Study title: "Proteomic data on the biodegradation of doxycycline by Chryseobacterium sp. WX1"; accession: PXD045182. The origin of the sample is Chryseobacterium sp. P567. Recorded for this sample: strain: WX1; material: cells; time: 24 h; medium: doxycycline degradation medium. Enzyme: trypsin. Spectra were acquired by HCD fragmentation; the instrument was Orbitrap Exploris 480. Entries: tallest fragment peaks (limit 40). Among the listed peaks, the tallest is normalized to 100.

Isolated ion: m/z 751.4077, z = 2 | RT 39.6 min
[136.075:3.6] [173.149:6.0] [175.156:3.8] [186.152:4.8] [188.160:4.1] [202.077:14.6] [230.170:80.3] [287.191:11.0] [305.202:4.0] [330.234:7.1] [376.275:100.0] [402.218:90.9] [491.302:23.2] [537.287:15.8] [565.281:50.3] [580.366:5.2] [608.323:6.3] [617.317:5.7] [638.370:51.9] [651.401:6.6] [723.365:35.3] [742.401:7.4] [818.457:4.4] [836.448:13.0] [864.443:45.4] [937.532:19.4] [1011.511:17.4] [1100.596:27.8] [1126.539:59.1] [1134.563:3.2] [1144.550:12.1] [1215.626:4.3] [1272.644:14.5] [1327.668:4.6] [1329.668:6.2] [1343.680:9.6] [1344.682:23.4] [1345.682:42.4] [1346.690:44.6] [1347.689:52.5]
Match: (tmt)-GDYWIFDK(tmt)
Match probability: 98%
Not ruled out: nothing close
Modified residues: a TMT 6/10/11-plex tag on the N-terminus and a TMT 6/10/11-plex tag on K8 | Calculated mass: 1500.8019 Da | Explained intensity: 66% | Neutral mass: 1500.801 Da
Fragment matches: 136.075 [imm. Y]; 230.170 [cleaved tag]; 287.191 [b1]; 376.275 [y1]; 402.218 [b2]; 491.302 [y2]; 537.287 [a3]; 565.281 [b3]; 638.370 [y3]; 742.401 [prec-H2O++]; 836.448 [a5]; 864.443 [b5]; 937.532 [y5]; 1011.511 [b6]; 1100.596 [y6]; 1126.539 [b7]; 1215.626 [y7]